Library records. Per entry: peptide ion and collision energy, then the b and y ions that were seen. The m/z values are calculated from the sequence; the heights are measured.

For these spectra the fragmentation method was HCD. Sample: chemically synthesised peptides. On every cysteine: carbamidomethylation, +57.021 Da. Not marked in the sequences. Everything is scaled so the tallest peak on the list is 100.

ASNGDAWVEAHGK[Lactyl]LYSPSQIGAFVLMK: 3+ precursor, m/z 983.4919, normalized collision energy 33
147.113	34	y1
159.076	21	b2
278.153	37	y2
391.237	38	y3
490.306	19	y4
595.834	20	y11++
637.374	23	y5
708.411	14	y6
765.433	89	y7
878.517	43	y8
974.522	11	y17++
1006.575	18	y9
1074.562	8	y19++
1093.607	27	y10
1156.551	12	b22++
1190.660	100	y11
1217.135	9	y21++
1277.692	50	y12
1338.678	10	y24++
1440.755	26	y13
1553.840	14	y14

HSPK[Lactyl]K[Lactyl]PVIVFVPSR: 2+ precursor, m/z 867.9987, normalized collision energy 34
175.119	23	y1
225.098	45	b2
359.204	10	y3
458.272	4	y4
522.267	5	b4
605.341	6	y5
607.369	3	y10++
704.409	5	y6
722.383	8	b5
755.953	19	y12++
799.469	4	y13++
817.493	6	y7
1013.614	100	y9
1031.588	3	b8
1213.730	22	y10
1413.846	7	y11
1510.899	69	y12
1597.931	9	y13

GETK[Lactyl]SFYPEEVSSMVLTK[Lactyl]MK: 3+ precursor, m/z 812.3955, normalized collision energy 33
147.113	26	y1
187.071	24	b2
278.153	37	y2
288.119	10	b3
478.269	60	y3
488.235	11	b4
579.317	91	y4
620.772	5	b10++
692.401	100	y5
722.336	17	b6
775.894	5	y13++
791.470	79	y6
885.399	35	b7
922.510	54	y7
1009.542	41	y8
1096.574	77	y9
1111.494	7	b9
1195.642	19	y10
1240.537	16	b10
1324.685	15	y11
1453.728	5	y12
1550.780	7	y13

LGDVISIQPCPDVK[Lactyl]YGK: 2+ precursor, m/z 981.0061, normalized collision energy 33
147.113	7	y1
171.113	4	b2
204.134	16	y2
286.140	99	b3
367.198	29	y3
385.208	71	b4
498.292	17	b5
567.314	100	y4
585.324	13	b6
666.382	34	y5
698.408	3	b7
781.409	3	y6
826.467	3	b8
878.462	91	y7
1463.720	2	y12

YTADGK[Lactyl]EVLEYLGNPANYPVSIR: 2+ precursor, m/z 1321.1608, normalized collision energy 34
175.119	92	y1
265.118	27	b2
288.203	80	y2
375.235	27	y3
571.356	100	y5
734.420	38	y6
848.462	28	y7
1016.552	97	y9
1130.595	26	y10
1187.617	72	y11
1300.701	35	y12
1463.764	27	y13

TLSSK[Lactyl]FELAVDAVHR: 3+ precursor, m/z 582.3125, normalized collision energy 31
175.119	10	y1
206.127	1	y3++
215.139	100	b2
241.645	1	y4++
302.171	2	b3
312.178	4	y2
348.693	1	y6++
368.697	1	b6++
389.203	1	b4
411.246	4	y3
440.754	1	y8++
482.283	7	y4
489.761	1	b8++
505.275	2	y9++
574.814	1	b10++
578.809	1	y10++
589.319	1	b5
597.310	12	y5
632.327	1	b11++
667.846	1	b12++
678.867	2	y11++
696.379	12	y6
717.380	1	b13++
722.383	3	y12++
736.388	1	b6
765.899	3	y13++
767.416	12	y7
822.441	1	y14++
865.430	1	b7
880.500	6	y8
978.514	1	b8
1009.543	5	y9
1156.611	3	y10